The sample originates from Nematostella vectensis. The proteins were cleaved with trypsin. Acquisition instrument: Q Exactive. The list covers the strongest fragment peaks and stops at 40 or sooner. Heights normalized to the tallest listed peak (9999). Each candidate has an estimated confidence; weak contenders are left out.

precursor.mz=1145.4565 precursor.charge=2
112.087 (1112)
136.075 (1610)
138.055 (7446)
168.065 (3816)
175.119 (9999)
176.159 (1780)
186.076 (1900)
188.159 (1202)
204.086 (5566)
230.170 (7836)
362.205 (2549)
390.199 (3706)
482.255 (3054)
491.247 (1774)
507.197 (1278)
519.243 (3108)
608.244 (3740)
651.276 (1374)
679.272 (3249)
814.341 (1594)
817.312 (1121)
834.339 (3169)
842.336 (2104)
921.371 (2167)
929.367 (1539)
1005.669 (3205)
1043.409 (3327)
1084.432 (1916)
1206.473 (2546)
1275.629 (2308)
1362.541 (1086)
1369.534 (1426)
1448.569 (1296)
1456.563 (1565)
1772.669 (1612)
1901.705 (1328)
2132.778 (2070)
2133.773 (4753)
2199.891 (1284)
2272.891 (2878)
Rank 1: (tmt)-C(cam)EC(cam)YSNYYSPETGC(cam)DR (firm)
Mods: a TMT 6/10/11-plex tag on the N-terminus, carbamidomethylation on C1, carbamidomethylation on C3 and carbamidomethylation on C14; Explained intensity: 59%; From protein: EGF-like domain-containing protein (NEMVEDRAFT_v1g240820, A7RUQ1); Stretches of unproven order: P10-E11, G13-D15
Marked peaks:
ion	m/z
immonium R-NH3	112.087
immonium Y	136.075
y1	175.119
cleaved tag	230.170
a1	362.205
b1	390.199
a2	491.247
y4	507.197
b2	519.243
y5	608.244
a3	651.276
b3	679.272
a4	814.341
y7-NH3	817.312
y7	834.339
b4	842.336
y8	921.371
b5	929.367
b6	1043.409
y9	1084.432
b7	1206.473
b8	1369.534
y12	1448.569
b9	1456.563